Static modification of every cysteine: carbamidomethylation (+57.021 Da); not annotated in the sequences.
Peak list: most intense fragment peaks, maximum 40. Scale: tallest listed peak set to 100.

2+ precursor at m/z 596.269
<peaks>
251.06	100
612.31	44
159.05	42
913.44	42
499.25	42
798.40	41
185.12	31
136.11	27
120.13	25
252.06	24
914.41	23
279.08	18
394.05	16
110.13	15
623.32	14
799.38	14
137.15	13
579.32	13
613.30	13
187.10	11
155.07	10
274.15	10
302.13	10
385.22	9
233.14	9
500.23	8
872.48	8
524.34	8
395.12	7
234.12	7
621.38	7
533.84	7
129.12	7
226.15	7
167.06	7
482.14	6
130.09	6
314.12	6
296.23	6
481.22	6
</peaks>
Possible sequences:
* DYDWINAER[Label:13C(6)15N(4)] [99%]
Chemical formula: C46[13C]6H72N10[15N]4O18; Cleavages seen: 7 of 8; Organism: Homo sapiens; Neutral mass: 1190.523 Da; Residues the ladder does not order: D1-Y2
Labelled peaks: [(251.06, "a2"), (612.31, "y5"), (159.05, "imm W"), (913.44, "y7"), (499.25, "y4"), (798.40, "y6"), (185.12, "y1"), (136.11, "imm Y"), (914.41, "y7 iso1"), (279.08, "b2"), (394.05, "b3"), (799.38, "y6 iso1"), (613.30, "y5 iso1"), (385.22, "y3"), (500.23, "y4 iso1"), (167.06, "y1-H2O"), (482.14, "y4-NH3"), (314.12, "y2"), (296.23, "y2-H2O"), (481.22, "y4-H2O")]

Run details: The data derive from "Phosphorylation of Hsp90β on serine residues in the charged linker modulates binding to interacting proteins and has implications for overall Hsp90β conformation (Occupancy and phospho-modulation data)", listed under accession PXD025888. The material is from Homo sapiens. The mass spectrometer used for acquisition was Orbitrap Fusion. Fragment masses are of low resolution, good to about 0.5 m/z.